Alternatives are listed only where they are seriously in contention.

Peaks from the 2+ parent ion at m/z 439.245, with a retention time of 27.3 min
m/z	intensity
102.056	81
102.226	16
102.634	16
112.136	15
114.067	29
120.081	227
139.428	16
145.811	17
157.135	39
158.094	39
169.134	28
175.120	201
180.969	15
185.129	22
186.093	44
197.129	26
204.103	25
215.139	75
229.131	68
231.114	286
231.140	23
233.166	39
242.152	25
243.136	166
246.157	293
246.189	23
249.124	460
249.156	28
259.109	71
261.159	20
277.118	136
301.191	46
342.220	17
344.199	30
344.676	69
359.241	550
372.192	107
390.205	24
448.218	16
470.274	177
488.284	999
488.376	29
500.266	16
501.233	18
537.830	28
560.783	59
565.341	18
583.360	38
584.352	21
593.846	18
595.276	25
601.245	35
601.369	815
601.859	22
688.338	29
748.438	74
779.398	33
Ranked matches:
  EFIELAR	65%
  EFILEAR	10%
  something else	25%
Precursor neutral mass: 876.475 Da
Assignments (top candidate): 488.28: y4, 601.37: y5, 359.24: y3, 249.12: a2, 246.16: y2, 120.08: immonium F, 175.12: y1, 470.27: y4-H2O, 243.14: int IE, 277.12: b2, 372.19: b3-H2O, 102.06: a1, 215.14: int IE-CO, 748.44: y6, 259.11: b2-H2O, 229.13: y2-NH3, 301.19: y5++, 157.14: int LA-CO, 233.17: int FI-CO, 158.09: y1-NH3, 583.36: y5-H2O, 390.21: b3, 185.13: int LA, 261.16: int FI, 501.23: b4-H2O

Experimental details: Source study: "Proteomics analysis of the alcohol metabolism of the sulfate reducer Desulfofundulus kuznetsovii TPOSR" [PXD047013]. Species of origin: Desulfofundulus sp. TPOSR. The sample: strain: TPOSR (DSM 110707); genome: GCF_011393055.1; material: cells; treatment: lactate (20 mM) as electron donor; time: mid-exponential phase. The proteins had been digested by trypsin. The spectra come from Orbitrap Exploris 480, and fragmentation was by HCD.